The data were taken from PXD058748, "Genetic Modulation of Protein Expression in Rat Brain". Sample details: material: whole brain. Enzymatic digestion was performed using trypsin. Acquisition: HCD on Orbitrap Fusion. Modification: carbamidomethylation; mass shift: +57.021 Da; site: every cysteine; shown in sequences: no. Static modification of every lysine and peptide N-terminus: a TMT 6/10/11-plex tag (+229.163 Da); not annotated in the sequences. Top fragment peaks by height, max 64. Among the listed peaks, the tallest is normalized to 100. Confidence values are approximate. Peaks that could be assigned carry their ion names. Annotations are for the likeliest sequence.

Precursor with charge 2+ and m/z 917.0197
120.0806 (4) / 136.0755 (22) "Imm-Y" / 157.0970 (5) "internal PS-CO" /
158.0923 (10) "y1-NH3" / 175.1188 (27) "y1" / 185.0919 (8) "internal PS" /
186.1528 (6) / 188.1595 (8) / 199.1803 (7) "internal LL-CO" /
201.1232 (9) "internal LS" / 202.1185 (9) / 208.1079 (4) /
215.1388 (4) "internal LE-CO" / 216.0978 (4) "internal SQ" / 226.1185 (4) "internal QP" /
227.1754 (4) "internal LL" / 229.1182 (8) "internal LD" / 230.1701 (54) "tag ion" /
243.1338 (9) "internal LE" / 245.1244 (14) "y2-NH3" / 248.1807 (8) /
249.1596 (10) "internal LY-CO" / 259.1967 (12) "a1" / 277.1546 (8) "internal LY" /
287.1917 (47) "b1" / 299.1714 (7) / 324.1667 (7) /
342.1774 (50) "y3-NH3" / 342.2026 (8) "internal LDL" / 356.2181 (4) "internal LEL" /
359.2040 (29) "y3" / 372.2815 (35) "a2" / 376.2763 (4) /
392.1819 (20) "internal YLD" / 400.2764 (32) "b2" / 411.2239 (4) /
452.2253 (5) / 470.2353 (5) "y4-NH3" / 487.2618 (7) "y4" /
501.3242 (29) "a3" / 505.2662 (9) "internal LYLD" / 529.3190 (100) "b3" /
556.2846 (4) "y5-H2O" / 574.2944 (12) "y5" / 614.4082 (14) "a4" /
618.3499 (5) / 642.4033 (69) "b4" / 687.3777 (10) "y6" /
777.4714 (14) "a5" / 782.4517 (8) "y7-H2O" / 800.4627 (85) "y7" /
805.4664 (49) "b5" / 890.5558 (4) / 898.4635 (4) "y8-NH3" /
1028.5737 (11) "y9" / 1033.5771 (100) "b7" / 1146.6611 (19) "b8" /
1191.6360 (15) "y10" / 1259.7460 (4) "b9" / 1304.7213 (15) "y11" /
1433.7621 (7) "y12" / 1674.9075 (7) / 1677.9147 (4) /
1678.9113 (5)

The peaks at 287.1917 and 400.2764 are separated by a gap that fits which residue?
The difference is 113.0847, which corresponds to leucine or isoleucine (L/I), residue mass 113.0841.

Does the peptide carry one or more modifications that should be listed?
No, none.

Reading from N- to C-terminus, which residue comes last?
Arginine (R).

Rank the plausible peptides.
GLELYLDLLSQPSR
Confidence: firm, 99%

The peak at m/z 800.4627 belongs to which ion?
At m/z 800.4627: y7, corresponding to the last 7 residues (LLSQPSR), charge 1+.

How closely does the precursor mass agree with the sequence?
By calculation the m/z is 917.0196, which means an error of +0.1 ppm.

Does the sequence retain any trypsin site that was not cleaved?
It has none.